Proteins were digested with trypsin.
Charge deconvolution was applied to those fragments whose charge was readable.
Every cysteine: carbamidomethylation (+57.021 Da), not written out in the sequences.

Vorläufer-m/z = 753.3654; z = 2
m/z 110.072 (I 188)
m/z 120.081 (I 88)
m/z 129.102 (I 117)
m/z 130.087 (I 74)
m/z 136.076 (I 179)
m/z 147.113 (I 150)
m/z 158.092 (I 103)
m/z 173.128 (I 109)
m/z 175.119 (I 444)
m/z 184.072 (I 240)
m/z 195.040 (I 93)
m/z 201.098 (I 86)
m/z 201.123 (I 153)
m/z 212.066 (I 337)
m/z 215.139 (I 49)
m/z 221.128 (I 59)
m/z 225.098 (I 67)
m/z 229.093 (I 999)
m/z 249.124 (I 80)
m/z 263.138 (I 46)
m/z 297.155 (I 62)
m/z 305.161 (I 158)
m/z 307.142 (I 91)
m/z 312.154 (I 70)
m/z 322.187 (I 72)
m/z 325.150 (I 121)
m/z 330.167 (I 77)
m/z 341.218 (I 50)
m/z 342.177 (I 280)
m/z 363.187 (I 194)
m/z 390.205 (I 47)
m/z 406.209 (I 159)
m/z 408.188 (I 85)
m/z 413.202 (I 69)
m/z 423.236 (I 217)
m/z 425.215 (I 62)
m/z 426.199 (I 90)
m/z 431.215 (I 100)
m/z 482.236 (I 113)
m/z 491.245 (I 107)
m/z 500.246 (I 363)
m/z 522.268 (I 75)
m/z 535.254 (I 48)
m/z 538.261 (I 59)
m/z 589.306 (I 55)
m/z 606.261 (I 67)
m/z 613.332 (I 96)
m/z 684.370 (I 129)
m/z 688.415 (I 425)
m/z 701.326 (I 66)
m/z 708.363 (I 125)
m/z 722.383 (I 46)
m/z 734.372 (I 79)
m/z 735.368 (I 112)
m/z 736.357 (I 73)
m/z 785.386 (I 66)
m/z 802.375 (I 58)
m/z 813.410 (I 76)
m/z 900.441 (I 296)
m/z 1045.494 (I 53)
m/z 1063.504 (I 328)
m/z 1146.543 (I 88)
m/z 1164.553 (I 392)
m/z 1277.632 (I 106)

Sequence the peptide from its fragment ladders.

The precursor ion at m/z 753.3654 carries charge 2+, so its neutral mass is 1504.716 Da.

y series, reading in from the C-terminus, initial value water plus a proton (19.018):
y1 147.113: +128.095 = K
y3 363.187: +216.074 = a gap that may be D + T, or E + S (this step gives no order)
y4 500.246: +137.059 = H
y5 613.332: +113.086 = L/I
y6 684.370: +71.038 = A
y7 813.410: +129.040 = E
y8 900.441: +87.031 = S
y9 1063.504: +163.063 = Y
y10 1164.553: +101.049 = T
y11 1277.632: +113.079 = L/I
Taking the last y ion from MH+ leaves 228.09 = a gap that may be D + L/I, or E + V, or M + P, or N + N (this step gives no order)

Reading the b ions from the N-terminus, with a proton (1.007) as the start:
b2 229.093: +228.086 = a gap that may be M + P, or N + N (this step gives no order)
b3 342.177: +113.084 = L/I

The steps fix <228.086>LTYSEALH<216.074>K, where a mass stands for residues that they leave open. Read L as L or I.

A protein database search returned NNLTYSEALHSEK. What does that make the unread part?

Gap 228.086 -> NN (228.086)
Gap 216.074 -> SE (216.075)
Total: 1504.716 Da calculated, 1504.716 Da from the precursor.

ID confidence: 99%
Fragment assignments: imm(H) (110.072), y1-H2O+ (129.102), y1-NH3+ (130.087), imm(Y) (136.076), y1+ (147.113), a2+ (201.098), b2-NH3+ (212.066), int(LT) (215.139), int(HS) (225.098), b2+ (229.093), int(ALH) (322.187), b3-NH3+ (325.150), b3+ (342.177), y3+ (363.187), b4-H2O+ (425.215), b4-NH3+ (426.199), y4-H2O+ (482.236), y4+ (500.246), y5+ (613.332), y6+ (684.370), y7+ (813.410), y8+ (900.441), y9-H2O+ (1045.494), y9+ (1063.504), y10-H2O+ (1146.543), y10+ (1164.553), y11+ (1277.632)